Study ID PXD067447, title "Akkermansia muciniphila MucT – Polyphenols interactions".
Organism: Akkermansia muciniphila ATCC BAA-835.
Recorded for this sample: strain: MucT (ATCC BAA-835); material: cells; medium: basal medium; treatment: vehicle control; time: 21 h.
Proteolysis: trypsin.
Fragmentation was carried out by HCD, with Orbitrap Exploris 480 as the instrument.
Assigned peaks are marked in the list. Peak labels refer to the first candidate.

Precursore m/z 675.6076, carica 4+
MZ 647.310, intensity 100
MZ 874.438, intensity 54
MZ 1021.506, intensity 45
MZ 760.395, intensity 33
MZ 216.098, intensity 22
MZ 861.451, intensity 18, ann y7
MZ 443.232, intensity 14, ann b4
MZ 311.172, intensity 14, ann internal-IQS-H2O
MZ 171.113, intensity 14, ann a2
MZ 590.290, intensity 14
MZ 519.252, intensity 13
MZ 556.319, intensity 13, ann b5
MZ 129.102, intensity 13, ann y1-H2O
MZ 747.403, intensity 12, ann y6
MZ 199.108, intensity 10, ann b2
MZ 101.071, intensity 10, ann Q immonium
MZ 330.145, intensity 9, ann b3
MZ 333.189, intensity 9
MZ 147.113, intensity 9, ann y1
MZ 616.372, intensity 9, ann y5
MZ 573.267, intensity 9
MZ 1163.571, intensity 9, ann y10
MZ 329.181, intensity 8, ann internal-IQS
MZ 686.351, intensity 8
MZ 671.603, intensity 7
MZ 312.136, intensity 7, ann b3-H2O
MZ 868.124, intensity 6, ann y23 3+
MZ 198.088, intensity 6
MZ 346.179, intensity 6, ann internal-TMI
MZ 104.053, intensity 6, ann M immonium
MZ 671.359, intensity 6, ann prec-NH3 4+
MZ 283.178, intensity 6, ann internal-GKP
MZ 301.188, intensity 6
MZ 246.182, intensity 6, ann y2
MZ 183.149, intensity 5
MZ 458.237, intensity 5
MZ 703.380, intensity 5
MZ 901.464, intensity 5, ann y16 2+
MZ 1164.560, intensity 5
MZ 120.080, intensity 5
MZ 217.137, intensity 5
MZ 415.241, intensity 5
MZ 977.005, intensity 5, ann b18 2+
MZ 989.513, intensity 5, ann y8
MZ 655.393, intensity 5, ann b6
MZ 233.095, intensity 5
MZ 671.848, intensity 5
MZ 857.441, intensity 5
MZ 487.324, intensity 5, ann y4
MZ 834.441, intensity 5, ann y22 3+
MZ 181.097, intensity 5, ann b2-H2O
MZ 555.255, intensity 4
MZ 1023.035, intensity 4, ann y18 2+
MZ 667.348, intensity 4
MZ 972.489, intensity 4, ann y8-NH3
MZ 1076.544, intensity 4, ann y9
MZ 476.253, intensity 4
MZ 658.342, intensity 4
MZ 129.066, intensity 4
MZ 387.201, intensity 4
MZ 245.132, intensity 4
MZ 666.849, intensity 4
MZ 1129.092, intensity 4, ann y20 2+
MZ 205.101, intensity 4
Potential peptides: {"PTMILVDKDGKPIQSSQNMEQLVK": 0.99}
Precursor mass error: -0.8 ppm; Share of listed intensity explained: 38%; Bonds covered: 16 of 23; From protein: Redoxin domain protein (Amuc_0378, B2UNA5); Precursor neutral mass: 2698.401 Da; Specificity: one end was not made by the enzyme